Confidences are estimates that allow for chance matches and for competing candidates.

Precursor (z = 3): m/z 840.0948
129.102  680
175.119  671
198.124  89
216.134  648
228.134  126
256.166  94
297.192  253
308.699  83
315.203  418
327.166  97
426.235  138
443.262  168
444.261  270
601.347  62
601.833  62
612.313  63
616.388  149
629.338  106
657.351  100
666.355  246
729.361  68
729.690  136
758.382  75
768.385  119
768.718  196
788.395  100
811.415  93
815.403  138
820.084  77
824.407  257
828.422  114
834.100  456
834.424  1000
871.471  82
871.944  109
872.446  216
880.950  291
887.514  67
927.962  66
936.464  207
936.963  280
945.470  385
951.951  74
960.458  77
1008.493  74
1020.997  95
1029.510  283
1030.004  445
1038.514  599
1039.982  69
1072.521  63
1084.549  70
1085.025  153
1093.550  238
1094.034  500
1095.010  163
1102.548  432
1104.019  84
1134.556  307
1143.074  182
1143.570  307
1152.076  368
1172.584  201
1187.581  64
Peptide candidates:
#1 SKVQWEISNDEVTDRDTALRR [0.99]
Mods: none
Theoretical neutral mass: 2517.2572 Da
Explained intensity: 81%
Backbone bonds with an ion: 11 of 20
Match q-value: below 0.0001
Protein match: Uncharacterized protein (Amuc_1086, B2UR27)
Position in protein: 2-22
Observed mass: 2517.263 Da
Explained peaks: 175.119 y1; 616.388 y5; 308.699 y5(2+); 887.514 y7; 444.261 y7(2+); 601.833 y10(2+); 666.355 y11(2+); 824.407 y14(2+); 880.950 y15(2+); 945.470 y16(2+); 1038.514 y17(2+); 1102.548 y18(2+); 1152.076 y19(2+); 768.385 y19(3+); 216.134 b2; 315.203 b3; 443.262 b4; 629.338 b5; 758.382 b6; 871.471 b7; 1187.581 b10; 951.951 b16(2+); 1172.584 b20(2+); 657.351 y11-H2O(2+); 815.403 y14-H2O(2+); 871.944 y15-H2O(2+); 872.446 y15-NH3(2+); 936.464 y16-H2O(2+); 936.963 y16-NH3(2+); 1029.510 y17-H2O(2+); 1030.004 y17-NH3(2+); 1093.550 y18-H2O(2+); 1094.034 y18-NH3(2+); 1143.074 y19-H2O(2+); 1143.570 y19-NH3(2+); 198.124 b2-H2O; 297.192 b3-H2O; 426.235 b4-NH3; 612.313 b5-NH3; 601.347 a5; 834.100 prec-H2O(3+); 834.424 prec-NH3(3+); 228.134 internal VQ; 768.718 y19(3+) isotope

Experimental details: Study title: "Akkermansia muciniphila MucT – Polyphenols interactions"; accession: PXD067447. The sample originates from Akkermansia muciniphila ATCC BAA-835. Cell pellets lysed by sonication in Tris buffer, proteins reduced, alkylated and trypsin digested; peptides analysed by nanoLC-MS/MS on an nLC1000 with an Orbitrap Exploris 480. Recorded for this sample: strain: MucT (ATCC BAA-835); material: cells; medium: basal medium; treatment: vehicle control; time: 21 h. Digestion: trypsin. Mass spectrometer Orbitrap Exploris 480, fragmentation HCD.